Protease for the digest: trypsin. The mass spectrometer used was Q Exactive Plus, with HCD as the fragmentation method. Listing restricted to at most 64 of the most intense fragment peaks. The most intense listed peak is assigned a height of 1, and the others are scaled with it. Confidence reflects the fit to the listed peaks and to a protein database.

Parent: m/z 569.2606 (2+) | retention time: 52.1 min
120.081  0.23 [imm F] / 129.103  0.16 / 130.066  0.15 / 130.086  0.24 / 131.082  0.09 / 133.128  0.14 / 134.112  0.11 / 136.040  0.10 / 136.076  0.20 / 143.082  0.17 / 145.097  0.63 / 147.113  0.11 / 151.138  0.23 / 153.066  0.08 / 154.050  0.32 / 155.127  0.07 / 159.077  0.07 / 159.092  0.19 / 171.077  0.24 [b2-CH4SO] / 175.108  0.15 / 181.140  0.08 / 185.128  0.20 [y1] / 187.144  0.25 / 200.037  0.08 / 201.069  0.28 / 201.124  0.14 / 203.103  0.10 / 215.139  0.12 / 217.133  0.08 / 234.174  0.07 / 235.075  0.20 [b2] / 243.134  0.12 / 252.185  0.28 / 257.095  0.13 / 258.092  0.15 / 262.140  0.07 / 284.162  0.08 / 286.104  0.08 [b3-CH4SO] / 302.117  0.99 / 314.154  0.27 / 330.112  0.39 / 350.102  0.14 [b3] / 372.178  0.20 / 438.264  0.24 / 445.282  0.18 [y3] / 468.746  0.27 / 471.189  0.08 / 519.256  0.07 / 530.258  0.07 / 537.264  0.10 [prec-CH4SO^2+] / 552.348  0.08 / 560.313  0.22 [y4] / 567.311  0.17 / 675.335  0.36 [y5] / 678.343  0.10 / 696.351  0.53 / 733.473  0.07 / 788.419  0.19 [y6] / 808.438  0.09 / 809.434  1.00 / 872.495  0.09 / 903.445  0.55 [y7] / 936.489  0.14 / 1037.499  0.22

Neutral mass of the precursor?
1136.507 Da, found by subtracting 1.00728 from the m/z and multiplying the difference by 2.

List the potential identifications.
SM[Oxidation]DIDDFIR[Label:13C(6)15N(4)]
Confidence in the match: 99%

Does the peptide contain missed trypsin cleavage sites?
None were missed.